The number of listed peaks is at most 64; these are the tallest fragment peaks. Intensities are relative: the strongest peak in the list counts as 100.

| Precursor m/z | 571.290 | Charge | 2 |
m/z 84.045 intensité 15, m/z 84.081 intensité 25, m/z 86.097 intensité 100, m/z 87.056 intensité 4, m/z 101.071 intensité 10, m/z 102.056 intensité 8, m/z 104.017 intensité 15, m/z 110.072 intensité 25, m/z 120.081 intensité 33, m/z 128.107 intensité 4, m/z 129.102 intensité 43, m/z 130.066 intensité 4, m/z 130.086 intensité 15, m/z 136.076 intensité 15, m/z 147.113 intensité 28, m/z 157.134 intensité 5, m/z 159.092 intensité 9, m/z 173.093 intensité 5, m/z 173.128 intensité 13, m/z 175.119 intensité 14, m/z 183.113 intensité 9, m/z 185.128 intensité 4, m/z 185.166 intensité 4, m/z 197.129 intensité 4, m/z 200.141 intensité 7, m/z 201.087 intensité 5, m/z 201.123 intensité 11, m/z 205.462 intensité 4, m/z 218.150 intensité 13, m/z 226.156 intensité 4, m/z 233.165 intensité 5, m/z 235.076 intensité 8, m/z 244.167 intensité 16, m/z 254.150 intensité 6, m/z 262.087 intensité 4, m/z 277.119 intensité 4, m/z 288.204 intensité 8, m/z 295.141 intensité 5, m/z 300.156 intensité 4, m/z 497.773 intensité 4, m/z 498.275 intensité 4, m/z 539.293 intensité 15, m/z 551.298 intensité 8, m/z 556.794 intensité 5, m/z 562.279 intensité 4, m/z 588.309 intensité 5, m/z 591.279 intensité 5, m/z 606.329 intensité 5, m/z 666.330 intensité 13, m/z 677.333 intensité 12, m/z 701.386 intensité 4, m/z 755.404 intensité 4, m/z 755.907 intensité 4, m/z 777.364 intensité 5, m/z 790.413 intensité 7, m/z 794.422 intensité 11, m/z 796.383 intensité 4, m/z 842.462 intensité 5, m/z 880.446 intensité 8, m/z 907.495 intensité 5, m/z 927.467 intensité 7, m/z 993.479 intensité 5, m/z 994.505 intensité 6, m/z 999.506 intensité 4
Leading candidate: M(ox)SLKDWFAK (0.99)
Formula: C53H80N12O14S; Monoisotopic mass: 1140.5638 Da; Order not fixed by the main ion series: none
Peak assignments: Imm-K-NH3 84.081, Imm-L/I 86.097, Imm-F 120.081, y1-H2O 129.102, y1-NH3 130.086, y1 147.113, Imm-W 159.092, y2-H2O 200.141, y2-NH3 201.123, y2 218.150, b2 235.076, y8++ 497.773, y8++ M+1 498.275, parent-CH4SO++ 539.293, y4 551.298, parent-H2O++ 562.279, b5 591.279, y5 666.330, b6 777.364, y6 794.422, y7 907.495

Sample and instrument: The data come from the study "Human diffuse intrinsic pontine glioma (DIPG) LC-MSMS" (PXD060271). The biological material was derived from Homo sapiens. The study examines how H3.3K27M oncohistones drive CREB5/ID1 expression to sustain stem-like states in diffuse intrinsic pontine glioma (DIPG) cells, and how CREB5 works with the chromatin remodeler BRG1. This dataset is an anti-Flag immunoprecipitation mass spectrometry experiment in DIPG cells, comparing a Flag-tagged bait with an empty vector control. The sample: material: cells; extract: anti-Flag immunoprecipitation. Enzymatic digestion was performed using trypsin. MS/MS on Q Exactive HF, fragmentation by HCD.